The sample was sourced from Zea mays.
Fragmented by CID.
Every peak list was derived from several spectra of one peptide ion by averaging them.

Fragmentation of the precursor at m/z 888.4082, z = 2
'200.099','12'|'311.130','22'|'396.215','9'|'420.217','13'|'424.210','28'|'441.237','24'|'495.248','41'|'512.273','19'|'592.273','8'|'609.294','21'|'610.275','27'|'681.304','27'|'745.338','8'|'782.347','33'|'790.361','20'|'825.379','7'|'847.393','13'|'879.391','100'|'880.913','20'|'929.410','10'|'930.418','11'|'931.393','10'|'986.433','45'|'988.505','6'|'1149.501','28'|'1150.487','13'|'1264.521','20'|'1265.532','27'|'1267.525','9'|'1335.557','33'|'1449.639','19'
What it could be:
#1 QAQLADYGFTC[Carbamidomethyl]TC[Carbamidomethyl]LK - 0.99
Modified residues: carbamidomethylation on C11 and carbamidomethylation on C13
Elemental formula: C76H118N20O25S2
Theoretical neutral mass: 1774.8018 Da
Share of listed intensity explained: 86%
Residues the ladder does not order: Q1-A2, Q3-L4, C11-T12, C13-K15
Identified fragments: 879.39 = precursor-H2O++ | 986.43 = y(8) | 495.25 = b(5)-NH3 | 1335.56 = y(11) | 782.35 = y(6) | 424.21 = b(4)-NH3 | 1149.50 = y(9) | 681.30 = y(5) | 1265.53 = y(10) iso1 | 610.28 = b(6)-NH3 | 441.24 = b(4) | 311.13 = b(3)-NH3 | 609.29 = b(6)-H2O | 1264.52 = y(10) | 790.36 = b(7) | 512.27 = b(5) | 1150.49 = y(9) iso1 | 847.39 = b(8) | 420.22 = y(3) | 200.10 = b(2) | 930.42 = y(7) iso1 | 929.41 = y(7)